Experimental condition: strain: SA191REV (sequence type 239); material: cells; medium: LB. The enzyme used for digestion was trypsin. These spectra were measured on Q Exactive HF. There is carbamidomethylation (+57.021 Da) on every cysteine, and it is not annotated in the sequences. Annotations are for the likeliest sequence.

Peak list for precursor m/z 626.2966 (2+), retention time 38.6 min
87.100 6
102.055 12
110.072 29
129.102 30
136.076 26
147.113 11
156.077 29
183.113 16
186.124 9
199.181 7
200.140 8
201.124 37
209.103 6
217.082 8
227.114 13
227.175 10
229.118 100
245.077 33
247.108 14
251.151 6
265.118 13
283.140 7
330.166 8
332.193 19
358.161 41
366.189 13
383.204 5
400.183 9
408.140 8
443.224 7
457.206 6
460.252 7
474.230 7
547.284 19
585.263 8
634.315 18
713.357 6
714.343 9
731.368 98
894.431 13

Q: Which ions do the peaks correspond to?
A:
- 102.055: imm. E
- 129.102: y1-H2O
- 136.076: imm. Y
- 147.113: y1
- 201.124: a2
- 217.082: internal DE-CO
- 229.118: b2
- 245.077: internal DE
- 330.166: a3
- 332.193: y3
- 358.161: b3
- 366.189: y7^2
- 400.183: internal PSSQ
- 408.140: internal DEY
- 443.224: y4-NH3
- 457.206: internal PSSQG
- 460.252: y4
- 547.284: y5
- 585.263: internal PSSQGQ
- 634.315: y6
- 713.357: y7-H2O
- 714.343: y7-NH3
- 731.368: y7
- 894.431: y8

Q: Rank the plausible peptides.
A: IDEYPSSQGQK (prob. 0.99)

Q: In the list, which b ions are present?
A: b2 and b3.